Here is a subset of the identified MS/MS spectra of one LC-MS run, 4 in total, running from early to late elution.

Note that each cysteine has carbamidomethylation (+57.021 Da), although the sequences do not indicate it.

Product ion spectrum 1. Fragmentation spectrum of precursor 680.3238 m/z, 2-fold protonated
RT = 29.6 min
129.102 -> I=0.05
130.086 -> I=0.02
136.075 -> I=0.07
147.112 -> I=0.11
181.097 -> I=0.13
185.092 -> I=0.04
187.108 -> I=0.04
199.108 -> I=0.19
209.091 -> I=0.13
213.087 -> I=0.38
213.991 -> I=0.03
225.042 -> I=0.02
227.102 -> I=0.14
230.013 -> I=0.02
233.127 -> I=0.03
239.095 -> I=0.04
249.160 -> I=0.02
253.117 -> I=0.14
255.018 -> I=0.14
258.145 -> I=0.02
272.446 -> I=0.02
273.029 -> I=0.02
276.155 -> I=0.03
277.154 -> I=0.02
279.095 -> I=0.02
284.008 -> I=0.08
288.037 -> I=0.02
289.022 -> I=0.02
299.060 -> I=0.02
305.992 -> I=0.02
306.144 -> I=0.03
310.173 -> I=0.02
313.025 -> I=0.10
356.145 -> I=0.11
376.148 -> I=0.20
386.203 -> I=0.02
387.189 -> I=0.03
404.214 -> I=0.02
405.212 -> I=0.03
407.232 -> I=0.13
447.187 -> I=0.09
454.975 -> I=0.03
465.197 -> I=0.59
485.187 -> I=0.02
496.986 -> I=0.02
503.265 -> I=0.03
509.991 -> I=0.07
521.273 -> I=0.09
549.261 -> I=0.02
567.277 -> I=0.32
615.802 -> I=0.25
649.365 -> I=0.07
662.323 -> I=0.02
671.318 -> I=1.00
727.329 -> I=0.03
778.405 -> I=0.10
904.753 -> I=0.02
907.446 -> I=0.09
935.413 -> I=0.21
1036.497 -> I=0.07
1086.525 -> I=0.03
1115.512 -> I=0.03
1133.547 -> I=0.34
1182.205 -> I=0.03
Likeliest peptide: EPPEEEKNPYK
Reliability: high
Could also be: -
Formula: C60H90N14O22; Intensity explained: 58%; Protein match: DNA (cytosine-5)-methyltransferase 3A (DNMT3A, Q9Y6K1)
Peaks accounted for: y1+ at 147.112, y2+ at 310.173, y3+ at 407.232, y4+ at 521.273, y5+ at 649.365, y6+ at 778.405, y7+ at 907.446, y8+ at 1036.497, y9+ at 1133.547, y9++ at 567.277, y10++ at 615.802, b2+ at 227.102, y1-H2O+ at 129.102, y1-NH3+ at 130.086, b2-H2O+ at 209.091, b3-H2O+ at 306.144, b8-H2O+ at 935.413, a2+ at 199.108, parent-H2O++ at 671.318, internal EK at 258.145, internal PEE at 356.145, internal EEK at 387.189, internal PEEE at 485.187, internal PEEEKN at 727.329, Imm-Y at 136.075

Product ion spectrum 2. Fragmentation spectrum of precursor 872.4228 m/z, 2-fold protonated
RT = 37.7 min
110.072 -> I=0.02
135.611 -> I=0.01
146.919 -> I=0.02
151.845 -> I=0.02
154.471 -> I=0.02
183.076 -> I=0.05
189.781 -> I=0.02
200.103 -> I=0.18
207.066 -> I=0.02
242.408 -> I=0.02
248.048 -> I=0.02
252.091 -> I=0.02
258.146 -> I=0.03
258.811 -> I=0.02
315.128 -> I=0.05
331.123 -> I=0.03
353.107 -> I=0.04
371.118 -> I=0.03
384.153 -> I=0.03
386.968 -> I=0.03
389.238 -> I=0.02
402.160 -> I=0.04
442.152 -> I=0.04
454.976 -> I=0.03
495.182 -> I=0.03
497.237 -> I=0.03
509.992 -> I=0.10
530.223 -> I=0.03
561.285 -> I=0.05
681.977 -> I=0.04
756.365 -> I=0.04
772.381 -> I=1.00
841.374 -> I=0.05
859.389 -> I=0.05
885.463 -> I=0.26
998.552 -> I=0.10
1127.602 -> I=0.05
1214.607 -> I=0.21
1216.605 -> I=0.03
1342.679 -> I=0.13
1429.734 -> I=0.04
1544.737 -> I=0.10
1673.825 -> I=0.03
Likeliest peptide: AQDSGASELLPNGDLEK
Reliability: high
Could also be: -
Formula: C72H118N20O30; Intensity explained: 72%; Protein match: DNA (cytosine-5)-methyltransferase 3A (DNMT3A, Q9Y6K1)
Peaks accounted for: y3+ at 389.238, y5+ at 561.285, y7+ at 772.381, y8+ at 885.463, y9+ at 998.552, y10+ at 1127.602, y13+ at 1342.679, y15+ at 1544.737, b2+ at 200.103, b3+ at 315.128, b4+ at 402.160, b6+ at 530.223, y2-H2O+ at 258.146, b2-NH3+ at 183.076, b4-H2O+ at 384.153, b5-NH3+ at 442.152, b9-H2O+ at 841.374, internal QDS at 331.123, internal PNGDL at 497.237

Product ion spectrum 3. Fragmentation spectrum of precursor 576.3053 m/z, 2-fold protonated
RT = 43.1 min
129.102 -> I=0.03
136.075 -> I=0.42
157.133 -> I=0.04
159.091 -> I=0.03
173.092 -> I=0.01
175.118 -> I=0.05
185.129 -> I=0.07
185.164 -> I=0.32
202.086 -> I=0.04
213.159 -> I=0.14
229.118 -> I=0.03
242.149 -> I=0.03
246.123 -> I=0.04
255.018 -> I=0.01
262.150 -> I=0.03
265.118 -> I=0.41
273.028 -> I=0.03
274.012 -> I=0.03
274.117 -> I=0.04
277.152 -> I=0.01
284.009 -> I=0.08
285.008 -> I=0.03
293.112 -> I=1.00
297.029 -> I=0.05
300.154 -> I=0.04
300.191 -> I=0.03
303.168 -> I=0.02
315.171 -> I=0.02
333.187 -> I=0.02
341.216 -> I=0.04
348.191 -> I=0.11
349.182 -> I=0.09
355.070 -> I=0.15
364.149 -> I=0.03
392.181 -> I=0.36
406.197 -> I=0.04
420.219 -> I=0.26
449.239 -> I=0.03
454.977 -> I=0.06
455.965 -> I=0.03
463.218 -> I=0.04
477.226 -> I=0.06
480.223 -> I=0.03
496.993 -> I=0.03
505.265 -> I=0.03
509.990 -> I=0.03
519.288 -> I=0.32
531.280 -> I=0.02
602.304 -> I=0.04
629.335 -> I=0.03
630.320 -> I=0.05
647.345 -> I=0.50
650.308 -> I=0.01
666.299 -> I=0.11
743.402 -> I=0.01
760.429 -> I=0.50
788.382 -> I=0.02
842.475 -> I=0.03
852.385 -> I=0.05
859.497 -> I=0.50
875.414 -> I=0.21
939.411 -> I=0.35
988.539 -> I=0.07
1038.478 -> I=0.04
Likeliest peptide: YEVLQVASSR
Reliability: high
Could also be: -
Formula: C50H82N14O17; Intensity explained: 71%; Protein match: DNA (cytosine-5)-methyltransferase 3A (DNMT3A, Q9Y6K1)
Peaks accounted for: y1+ at 175.118, y2+ at 262.150, y3+ at 349.182, y4+ at 420.219, y5+ at 519.288, y6+ at 647.345, y7+ at 760.429, y8+ at 859.497, y9+ at 988.539, b2+ at 293.112, b3+ at 392.181, b4+ at 505.265, y6-H2O+ at 629.335, y6-NH3+ at 630.320, y6-H2O++ at 315.171, y7-NH3+ at 743.402, y8-NH3+ at 842.475, a2+ at 265.118, internal VL-CO at 185.164, internal VL at 213.159, internal EV at 229.118, internal LQ at 242.149, internal VLQ at 341.216, Imm-Y at 136.075

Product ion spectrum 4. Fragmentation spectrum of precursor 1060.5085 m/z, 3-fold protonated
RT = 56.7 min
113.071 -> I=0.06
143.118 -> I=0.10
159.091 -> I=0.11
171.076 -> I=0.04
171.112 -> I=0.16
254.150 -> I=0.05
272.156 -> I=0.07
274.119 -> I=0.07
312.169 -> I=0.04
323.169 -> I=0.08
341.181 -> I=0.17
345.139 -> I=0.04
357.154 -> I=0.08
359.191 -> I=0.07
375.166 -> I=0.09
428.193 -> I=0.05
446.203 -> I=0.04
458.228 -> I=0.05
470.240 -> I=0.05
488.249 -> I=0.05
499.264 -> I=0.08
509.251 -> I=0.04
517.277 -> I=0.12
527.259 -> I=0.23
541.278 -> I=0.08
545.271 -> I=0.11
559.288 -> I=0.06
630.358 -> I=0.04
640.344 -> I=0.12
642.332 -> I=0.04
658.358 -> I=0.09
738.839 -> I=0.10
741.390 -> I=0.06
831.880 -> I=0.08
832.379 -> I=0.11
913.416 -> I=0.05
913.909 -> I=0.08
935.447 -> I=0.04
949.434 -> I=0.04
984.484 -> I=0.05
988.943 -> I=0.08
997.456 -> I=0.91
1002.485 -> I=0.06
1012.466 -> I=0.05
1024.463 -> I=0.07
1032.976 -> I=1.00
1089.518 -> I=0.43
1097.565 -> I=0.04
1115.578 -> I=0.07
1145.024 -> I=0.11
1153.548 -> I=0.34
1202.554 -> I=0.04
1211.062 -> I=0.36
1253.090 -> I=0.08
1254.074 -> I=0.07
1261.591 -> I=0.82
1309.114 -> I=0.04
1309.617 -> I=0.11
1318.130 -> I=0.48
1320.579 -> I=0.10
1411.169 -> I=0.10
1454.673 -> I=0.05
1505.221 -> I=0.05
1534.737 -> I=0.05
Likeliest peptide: AVTSWLTDQIAPAYWRPNSQILSCNKC
Reliability: fairly high
Could also be: -
Formula: C140H215N39O42S2; Intensity explained: 84%; Protein match: Zinc finger FYVE domain-containing protein 1 (ZFYVE1, Q9HBF4)
Peaks accounted for: y11+ at 1320.579, y12++ at 738.839, y13++ at 831.880, y14++ at 913.416, y16++ at 997.456, y17++ at 1032.976, y18++ at 1089.518, y19++ at 1153.548, y20++ at 1211.062, y21++ at 1261.591, y22++ at 1318.130, y23++ at 1411.169, y24++ at 1454.673, y25++ at 1505.221, b2+ at 171.112, b3+ at 272.156, b4+ at 359.191, b5+ at 545.271, b6+ at 658.358, b9+ at 1002.485, b10+ at 1115.578, y16-NH3++ at 988.943, y17-NH3++ at 1024.463, y19-NH3++ at 1145.024, y20-NH3++ at 1202.554, y21-NH3++ at 1253.090, y22-H2O++ at 1309.114, y22-NH3++ at 1309.617, b3-H2O+ at 254.150, b4-H2O+ at 341.181, b5-H2O+ at 527.259, b6-H2O+ at 640.344, b7-H2O+ at 741.390, b9-H2O+ at 984.484, b10-H2O+ at 1097.565, a2+ at 143.118, a6+ at 630.358, internal TDQ at 345.139, internal TSWL at 488.249, Imm-W at 159.091, y13++ iso1 at 832.379

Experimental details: The specimen is from Homo sapiens. Peptides were fragmented with HCD.